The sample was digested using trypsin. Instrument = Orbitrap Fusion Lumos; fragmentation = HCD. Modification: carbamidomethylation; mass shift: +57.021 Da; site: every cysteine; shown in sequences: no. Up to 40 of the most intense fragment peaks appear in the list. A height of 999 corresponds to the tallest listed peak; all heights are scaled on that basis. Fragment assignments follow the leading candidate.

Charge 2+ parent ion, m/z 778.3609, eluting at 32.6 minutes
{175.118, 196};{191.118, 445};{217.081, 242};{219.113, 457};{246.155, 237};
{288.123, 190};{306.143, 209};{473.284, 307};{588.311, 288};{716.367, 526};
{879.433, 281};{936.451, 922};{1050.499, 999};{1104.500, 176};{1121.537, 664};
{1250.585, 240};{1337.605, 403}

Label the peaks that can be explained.
y1 175.12, y2 246.16, y4 473.28, y5 588.31, y6 716.37, y7 879.43, y8 936.45, y9 1050.50, y10 1121.54, y11 1250.59, y12 1337.61, b2 219.11, b3 306.14, y10-NH3 1104.50, a2 191.12, int. SE 217.08

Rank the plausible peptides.
FASEANGYQDNIAR
Match confidence: almost certain

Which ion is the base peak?
The signal at m/z 1050.499 corresponds to y9, namely the last 9 residues (NGYQDNIAR), charge 1+.

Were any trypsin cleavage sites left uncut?
No missed sites.

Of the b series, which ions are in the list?
b2 and b3.